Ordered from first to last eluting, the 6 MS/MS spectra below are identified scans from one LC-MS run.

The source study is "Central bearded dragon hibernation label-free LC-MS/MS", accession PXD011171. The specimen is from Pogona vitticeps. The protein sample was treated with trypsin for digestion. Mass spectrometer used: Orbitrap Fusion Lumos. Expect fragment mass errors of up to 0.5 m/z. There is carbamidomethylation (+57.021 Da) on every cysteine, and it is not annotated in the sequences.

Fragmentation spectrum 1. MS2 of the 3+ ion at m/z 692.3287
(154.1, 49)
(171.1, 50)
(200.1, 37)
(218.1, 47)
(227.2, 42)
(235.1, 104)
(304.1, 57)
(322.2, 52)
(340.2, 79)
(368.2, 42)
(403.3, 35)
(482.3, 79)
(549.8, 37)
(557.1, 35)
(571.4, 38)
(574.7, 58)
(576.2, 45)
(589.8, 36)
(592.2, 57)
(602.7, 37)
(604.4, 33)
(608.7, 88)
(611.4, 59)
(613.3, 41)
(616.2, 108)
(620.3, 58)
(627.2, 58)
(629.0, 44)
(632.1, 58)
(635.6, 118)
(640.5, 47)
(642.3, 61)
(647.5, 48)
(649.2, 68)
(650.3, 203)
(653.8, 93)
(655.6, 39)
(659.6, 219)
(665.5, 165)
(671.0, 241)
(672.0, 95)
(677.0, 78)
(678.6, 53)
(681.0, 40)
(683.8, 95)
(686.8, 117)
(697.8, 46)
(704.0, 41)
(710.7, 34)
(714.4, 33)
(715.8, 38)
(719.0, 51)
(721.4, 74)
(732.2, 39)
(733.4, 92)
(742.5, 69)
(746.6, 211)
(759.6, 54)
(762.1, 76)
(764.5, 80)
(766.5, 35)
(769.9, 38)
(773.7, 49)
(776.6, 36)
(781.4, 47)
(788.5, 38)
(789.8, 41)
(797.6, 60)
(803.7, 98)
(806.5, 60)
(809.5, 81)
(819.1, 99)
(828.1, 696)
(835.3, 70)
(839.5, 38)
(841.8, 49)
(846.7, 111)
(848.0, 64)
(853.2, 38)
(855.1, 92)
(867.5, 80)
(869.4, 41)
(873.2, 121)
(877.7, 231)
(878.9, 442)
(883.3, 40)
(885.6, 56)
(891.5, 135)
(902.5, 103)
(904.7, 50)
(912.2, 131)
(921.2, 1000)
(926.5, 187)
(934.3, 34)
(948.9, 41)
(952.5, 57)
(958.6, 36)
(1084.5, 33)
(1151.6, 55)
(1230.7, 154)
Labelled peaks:
ion	m/z
y8	891.5
y11 +PNK	1230.7
y11^2	616.2
y13^2 +CT	746.6
y14^2 +Y	828.1
y15^2 +V	877.7
y16^2 +S	921.2
b2 +SM(+15.99)	235.1
b3 +S	322.2
y14-H2O^2	819.1
y16-H2O^2	912.2
Sequences that fit:
#1 SM(+15.99)SVYCTPNKPSRTAMTK - 90%
Calculated monoisotopic mass: 2073.9646 Da
Stretches of unproven order: S1-M2, C6-T7, P8-K10, P11-K18

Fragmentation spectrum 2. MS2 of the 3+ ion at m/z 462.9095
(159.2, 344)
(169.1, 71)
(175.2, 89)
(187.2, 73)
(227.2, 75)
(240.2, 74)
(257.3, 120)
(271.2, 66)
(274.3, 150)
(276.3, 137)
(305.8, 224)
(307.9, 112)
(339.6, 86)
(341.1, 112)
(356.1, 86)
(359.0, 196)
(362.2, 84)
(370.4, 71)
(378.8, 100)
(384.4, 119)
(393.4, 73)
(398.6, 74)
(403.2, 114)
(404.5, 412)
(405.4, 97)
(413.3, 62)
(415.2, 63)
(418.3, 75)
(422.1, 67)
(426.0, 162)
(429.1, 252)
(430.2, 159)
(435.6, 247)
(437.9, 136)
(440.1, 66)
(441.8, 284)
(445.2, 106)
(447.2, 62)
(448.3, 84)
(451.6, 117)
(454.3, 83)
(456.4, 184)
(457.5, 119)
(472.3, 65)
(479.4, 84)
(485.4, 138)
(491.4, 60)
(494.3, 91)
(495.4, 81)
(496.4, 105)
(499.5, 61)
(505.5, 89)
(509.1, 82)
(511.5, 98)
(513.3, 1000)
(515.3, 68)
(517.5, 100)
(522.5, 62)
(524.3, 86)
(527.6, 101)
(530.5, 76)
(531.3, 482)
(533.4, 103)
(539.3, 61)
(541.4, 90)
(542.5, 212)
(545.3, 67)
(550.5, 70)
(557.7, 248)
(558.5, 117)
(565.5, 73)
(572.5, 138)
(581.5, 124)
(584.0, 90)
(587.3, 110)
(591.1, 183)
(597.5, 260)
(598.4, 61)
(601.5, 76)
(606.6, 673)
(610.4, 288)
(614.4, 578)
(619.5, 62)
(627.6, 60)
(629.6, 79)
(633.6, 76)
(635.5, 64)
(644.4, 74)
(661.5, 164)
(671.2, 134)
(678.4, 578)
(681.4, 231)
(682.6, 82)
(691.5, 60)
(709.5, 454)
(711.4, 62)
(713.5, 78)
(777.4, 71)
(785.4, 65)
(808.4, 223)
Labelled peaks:
ion	m/z
y1 +R	175.2
y2 +V	274.3
y3 +E	403.2
y4 +Q	531.3
y5 +M(+15.99)	678.4
y5^2	339.6
y6 +V	777.4
y7^2 +P	437.9
b2 +NR	271.2
b3 +L	384.4
b4 +E	513.3
b5 +P	610.4
b5^2	305.8
b6 +V	709.5
b10^2	606.6
Sequences that fit:
#1 NRLEPVM(+15.99)QEVR - 99%
Calculated monoisotopic mass: 1385.7085 Da
Stretches of unproven order: N1-R2

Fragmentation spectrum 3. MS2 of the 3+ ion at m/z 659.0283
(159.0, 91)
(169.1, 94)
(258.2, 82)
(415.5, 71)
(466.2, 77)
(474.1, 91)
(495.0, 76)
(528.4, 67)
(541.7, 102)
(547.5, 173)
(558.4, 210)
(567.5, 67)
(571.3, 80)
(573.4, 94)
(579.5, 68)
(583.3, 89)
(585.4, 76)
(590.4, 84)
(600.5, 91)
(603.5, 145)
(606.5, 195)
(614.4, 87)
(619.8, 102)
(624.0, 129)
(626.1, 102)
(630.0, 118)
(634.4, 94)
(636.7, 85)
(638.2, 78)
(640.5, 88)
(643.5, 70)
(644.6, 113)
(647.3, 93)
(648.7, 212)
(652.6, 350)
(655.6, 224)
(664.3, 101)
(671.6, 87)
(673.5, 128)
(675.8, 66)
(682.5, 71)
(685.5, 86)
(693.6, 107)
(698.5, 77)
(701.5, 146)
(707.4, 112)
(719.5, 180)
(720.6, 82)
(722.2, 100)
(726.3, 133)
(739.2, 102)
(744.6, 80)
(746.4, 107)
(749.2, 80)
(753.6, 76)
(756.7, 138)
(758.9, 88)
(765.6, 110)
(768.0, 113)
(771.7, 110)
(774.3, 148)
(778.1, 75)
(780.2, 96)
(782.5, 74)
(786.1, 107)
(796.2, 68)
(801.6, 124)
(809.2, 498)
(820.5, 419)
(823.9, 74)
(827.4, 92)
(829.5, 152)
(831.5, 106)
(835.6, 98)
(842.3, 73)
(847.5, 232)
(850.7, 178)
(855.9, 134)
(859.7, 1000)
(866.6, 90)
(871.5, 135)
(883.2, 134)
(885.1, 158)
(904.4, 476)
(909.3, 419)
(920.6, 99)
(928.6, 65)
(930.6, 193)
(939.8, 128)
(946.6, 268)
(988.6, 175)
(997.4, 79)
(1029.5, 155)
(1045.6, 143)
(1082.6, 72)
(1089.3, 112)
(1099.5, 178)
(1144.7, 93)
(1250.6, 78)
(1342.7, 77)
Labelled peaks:
ion	m/z
y5	590.4
y6 +E	719.5
y7 +Q	847.5
y8 +V	946.6
y9 +V	1045.6
y10 +V	1144.7
y13^2 +QEK	765.6
y14^2 +S	809.2
y15^2 +T	859.7
y16^2 +V	909.3
b3 +SAV	258.2
b8	831.5
b9 +V	930.6
b10 +V	1029.5
b13^2 +VQE	693.6
b15^2 +ES	801.6
y7-H2O	829.5
y8-H2O	928.6
y12^2 or y6-H2O	701.5
y6 isotope	720.6
Sequences that fit:
#1 SAVTSQEKVVVQEESVKK - 99%
Calculated monoisotopic mass: 1974.0633 Da
Stretches of unproven order: S1-A2, Q6-K8, E14-S15, V16-K18

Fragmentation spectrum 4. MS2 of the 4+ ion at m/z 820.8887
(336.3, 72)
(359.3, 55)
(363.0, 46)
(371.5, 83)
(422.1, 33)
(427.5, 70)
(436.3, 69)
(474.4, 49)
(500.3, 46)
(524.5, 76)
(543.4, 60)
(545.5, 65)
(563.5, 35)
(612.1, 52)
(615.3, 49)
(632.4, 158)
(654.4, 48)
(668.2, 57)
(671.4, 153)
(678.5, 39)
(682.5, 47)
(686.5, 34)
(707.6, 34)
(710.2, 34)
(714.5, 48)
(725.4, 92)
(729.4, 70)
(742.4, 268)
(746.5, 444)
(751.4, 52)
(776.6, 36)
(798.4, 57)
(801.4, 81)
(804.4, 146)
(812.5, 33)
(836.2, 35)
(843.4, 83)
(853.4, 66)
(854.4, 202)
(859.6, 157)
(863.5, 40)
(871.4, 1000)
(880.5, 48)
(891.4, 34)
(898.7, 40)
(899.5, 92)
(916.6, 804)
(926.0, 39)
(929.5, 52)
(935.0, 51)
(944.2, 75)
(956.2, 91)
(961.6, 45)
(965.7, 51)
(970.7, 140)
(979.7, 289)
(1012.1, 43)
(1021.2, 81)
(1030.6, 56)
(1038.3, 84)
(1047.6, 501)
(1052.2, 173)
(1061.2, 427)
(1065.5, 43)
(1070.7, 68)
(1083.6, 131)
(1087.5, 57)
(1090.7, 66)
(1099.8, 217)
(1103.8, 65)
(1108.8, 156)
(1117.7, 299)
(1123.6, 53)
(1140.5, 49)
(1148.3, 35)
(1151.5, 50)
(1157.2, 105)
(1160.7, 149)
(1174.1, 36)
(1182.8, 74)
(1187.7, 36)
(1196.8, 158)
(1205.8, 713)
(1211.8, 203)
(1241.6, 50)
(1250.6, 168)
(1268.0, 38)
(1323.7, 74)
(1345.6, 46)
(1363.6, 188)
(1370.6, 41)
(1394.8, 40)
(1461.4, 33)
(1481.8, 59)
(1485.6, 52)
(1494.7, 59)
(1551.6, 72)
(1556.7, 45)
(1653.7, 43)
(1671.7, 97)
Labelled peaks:
ion	m/z
y3 +LVK	359.3
y4 +D	474.4
y5 +A	545.5
y6 +S	632.4
y7 +N	746.5
y8 +L	859.6
y9 +G	916.6
y10 +M	1047.6
y11 +L	1160.7
y12 +Y	1323.7
y13 +A	1394.8
y14 +S	1481.8
y18^2	956.2
y21^2 +GTE	1099.8
y22^2 +D	1157.2
y23^2 +P	1205.8
y23^3	804.4
b4	543.4
b5 +Q	671.4
b5^2	336.3
b6 +A	742.4
b7 +E	871.4
b7^2	436.3
b9 +PD	1083.6
b10 +G	1140.5
b11 +T	1241.6
b12 +E	1370.6
b13 +D	1485.6
b14 +A	1556.7
b15 +D	1671.7
b17^2 +KS	944.2
b18^2 +A	979.7
b19^2 +Y	1061.2
b20^2 +L	1117.7
b22^2 +MG	1211.8
y7-NH3	729.4
y9-NH3	899.5
y10-NH3	1030.6
y23-H2O^2	1196.8
b5-NH3	654.4
b6-NH3	725.4
b7-H2O	853.4
b7-NH3	854.4
b9-H2O	1065.5
b10-NH3	1123.6
b18-H2O^2	970.7
b19-H2O^2	1052.2
b20-H2O^2	1108.8
a7	843.4
Sequences that fit:
#1 QREEQAEPDGTEDADKSAYLMGLNSADLVK - 98%
Calculated monoisotopic mass: 3279.5201 Da
Stretches of unproven order: Q1-E4, L28-K30

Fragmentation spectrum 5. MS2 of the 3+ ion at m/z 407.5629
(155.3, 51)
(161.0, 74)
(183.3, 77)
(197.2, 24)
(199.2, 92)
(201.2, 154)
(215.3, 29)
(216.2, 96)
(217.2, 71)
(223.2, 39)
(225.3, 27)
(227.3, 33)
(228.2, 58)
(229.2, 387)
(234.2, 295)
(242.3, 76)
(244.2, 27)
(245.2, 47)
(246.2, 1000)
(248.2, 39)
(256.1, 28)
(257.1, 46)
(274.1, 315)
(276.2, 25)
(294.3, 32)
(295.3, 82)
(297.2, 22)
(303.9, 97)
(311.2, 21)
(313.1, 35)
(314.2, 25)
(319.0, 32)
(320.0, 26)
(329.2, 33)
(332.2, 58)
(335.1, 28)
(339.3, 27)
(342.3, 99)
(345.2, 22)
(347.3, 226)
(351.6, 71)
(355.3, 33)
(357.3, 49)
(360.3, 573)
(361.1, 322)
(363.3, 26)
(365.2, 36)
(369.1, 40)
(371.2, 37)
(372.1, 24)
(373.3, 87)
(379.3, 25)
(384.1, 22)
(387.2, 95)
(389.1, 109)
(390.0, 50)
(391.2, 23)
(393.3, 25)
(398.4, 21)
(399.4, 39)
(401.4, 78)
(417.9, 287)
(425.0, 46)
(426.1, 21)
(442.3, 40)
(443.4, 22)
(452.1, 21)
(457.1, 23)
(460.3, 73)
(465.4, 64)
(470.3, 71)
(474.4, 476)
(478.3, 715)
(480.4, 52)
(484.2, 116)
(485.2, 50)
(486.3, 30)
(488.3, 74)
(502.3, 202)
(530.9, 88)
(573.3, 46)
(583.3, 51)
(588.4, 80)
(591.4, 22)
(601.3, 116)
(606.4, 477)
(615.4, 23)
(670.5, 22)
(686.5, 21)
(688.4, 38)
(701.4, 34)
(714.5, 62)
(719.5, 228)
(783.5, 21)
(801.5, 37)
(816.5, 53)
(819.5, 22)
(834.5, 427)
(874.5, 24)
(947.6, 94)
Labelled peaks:
ion	m/z
y2 +SK	234.2
y3 +L	347.3
y4 +M	478.3
y5 +K	606.4
y5^2	303.9
y6 +L	719.5
y6^2	360.3
y7 +D	834.5
y7^2	417.9
y8 +L	947.6
y8^2	474.4
y9^2 +I	530.9
b2 +CI	274.1
b3 +L	387.2
b4 +D	502.3
b5 +L	615.4
b7 +KM	874.5
y2-H2O	216.2
b2-H2O	256.1
b4-H2O	484.2
a2	246.2
b4-H2O isotope	485.2
Sequences that fit:
#1 CILDLKMLSK - 99%
Calculated monoisotopic mass: 1219.6669 Da
Stretches of unproven order: S9-K10

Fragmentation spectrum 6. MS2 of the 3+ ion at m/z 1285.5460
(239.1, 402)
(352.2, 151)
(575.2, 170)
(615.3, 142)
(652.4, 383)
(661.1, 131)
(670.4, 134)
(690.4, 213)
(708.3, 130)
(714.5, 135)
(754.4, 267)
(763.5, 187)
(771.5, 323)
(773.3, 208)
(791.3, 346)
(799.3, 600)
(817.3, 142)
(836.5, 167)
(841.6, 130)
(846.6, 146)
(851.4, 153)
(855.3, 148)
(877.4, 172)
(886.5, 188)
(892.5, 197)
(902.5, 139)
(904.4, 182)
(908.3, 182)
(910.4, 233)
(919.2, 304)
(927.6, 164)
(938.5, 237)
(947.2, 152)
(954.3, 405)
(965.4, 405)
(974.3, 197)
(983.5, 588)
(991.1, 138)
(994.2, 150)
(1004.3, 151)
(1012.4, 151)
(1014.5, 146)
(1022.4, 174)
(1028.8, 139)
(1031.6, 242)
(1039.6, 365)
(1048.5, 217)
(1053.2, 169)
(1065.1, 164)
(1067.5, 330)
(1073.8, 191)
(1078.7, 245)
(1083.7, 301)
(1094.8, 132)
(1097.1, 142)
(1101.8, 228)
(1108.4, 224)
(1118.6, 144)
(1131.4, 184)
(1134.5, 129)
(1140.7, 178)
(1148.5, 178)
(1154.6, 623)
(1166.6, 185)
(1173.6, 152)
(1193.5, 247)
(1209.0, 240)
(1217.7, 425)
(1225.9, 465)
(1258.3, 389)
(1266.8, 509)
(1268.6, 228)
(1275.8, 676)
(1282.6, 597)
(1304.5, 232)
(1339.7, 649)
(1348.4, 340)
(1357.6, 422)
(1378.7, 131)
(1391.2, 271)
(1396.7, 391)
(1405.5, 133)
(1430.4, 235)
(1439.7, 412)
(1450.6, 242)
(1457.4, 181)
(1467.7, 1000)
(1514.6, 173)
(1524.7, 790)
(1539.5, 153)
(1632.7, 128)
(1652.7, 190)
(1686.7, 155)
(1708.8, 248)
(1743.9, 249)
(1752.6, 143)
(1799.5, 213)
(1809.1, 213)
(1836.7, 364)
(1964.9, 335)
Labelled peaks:
ion	m/z
y2 +YG	239.1
y3 +L	352.2
y15	1632.7
b6	652.4
b7 +F	799.3
b9 +PS	983.5
b11 +GN	1154.6
b12 +Q	1282.6
b13 +G	1339.7
b13^2	670.4
b14 +G	1396.7
b15 +A	1467.7
b16 +G	1524.7
b18 +PS	1708.8
b19 +Q	1836.7
b19^2	919.2
b21 +GA	1964.9
b24^2 +GGS	1083.7
b26^2 +GG	1140.7
b28^2 +GN	1225.9
b29^2 +V	1275.8
b38^2	1809.1
y8-H2O	908.3
b10-H2O	1022.4
b14-H2O	1378.7
b15-NH3	1450.6
b20-H2O^2	938.5
b29-H2O^2	1266.8
a7	771.5
a15	1439.7
Sequences that fit:
#1 GFGSFRFPSGNQGGAGPSQGAGGSGGGNVYSEDNDDDLYG - 99%
Calculated monoisotopic mass: 3853.6113 Da
Stretches of unproven order: G1-R6, P8-S9, G10-N11, P17-S18, G20-A21, G22-S24, G27-N28, Y30-D37, Y39-G40